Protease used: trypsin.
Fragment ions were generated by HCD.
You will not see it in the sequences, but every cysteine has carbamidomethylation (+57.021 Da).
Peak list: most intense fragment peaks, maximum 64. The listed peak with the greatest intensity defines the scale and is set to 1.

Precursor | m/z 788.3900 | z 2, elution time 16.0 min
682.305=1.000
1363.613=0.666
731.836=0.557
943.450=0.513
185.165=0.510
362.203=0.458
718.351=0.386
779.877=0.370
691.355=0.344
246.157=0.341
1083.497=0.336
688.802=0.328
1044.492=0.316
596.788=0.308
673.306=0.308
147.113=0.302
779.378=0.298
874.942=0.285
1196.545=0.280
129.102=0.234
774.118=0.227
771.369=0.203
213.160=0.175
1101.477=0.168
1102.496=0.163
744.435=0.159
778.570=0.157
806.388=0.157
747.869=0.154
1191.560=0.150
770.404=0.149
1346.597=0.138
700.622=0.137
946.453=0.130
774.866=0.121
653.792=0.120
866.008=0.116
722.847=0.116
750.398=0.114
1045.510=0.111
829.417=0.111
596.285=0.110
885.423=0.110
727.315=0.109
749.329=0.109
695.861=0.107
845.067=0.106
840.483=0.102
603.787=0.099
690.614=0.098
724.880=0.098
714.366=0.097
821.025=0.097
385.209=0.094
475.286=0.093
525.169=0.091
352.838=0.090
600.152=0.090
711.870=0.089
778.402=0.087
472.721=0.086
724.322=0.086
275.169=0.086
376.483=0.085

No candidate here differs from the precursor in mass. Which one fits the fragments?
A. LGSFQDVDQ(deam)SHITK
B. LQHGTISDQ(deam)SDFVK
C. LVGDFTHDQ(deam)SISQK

Option C, LVGDFTHDQ(deam)SISQK. Number of matched b and y ions: 4 for A, 2 for B and 18 for C.

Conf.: 99%
Matched peaks:
m/z 129.102: y_1-H2O
m/z 147.113: y_1
m/z 185.165: a_2
m/z 213.160: b_2
m/z 275.169: y_2
m/z 362.203: y_3
m/z 385.209: b_4
m/z 475.286: y_4
m/z 596.285: y_10++
m/z 653.792: y_11++
m/z 673.306: y_12-H2O++
m/z 682.305: y_12++
m/z 691.355: y_6
m/z 722.847: y_13-H2O++
m/z 731.836: y_13++
m/z 779.378: precursor-H2O++
m/z 779.877: precursor-NH3++
m/z 806.388: y_7
m/z 885.423: b_8
m/z 943.450: y_8
m/z 1044.492: y_9
m/z 1101.477: b_10
m/z 1191.560: y_10
m/z 1196.545: b_11-H2O
m/z 1346.597: y_12-NH3
m/z 1363.613: y_12